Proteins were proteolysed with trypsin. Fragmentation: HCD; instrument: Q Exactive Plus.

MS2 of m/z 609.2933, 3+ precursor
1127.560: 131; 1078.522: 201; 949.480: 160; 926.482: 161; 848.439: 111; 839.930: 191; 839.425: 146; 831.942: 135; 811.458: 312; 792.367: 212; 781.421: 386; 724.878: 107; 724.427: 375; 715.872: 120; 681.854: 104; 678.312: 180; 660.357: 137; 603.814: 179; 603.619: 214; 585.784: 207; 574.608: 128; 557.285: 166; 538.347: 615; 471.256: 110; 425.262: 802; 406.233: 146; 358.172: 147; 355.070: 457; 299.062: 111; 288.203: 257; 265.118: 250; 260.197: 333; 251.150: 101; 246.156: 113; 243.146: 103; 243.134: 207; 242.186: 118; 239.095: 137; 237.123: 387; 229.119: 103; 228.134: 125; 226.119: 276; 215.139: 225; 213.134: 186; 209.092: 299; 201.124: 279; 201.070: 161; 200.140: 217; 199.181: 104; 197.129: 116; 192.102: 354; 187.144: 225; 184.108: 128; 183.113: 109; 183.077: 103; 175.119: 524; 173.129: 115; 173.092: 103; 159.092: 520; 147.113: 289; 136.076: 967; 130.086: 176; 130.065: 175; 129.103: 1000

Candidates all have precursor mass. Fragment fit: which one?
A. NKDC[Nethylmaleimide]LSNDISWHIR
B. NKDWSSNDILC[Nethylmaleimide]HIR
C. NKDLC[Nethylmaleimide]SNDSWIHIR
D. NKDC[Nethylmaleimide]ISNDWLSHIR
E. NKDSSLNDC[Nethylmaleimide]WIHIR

Answer: C

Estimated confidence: 0.99
Peaks accounted for: imm(W) at 159.092; y1 at 175.119; y3++ at 213.134; b2-NH3 at 226.119; b2 at 243.146; y2 at 288.203; b3 at 358.172; y6++ at 406.233; y3 at 425.262; b4 at 471.256; y4 at 538.347; prec-NH3+++ at 603.619; y10++ at 678.312; y5 at 724.427; y12++ at 792.367; y6 at 811.458; y7 at 926.482; y9 at 1127.560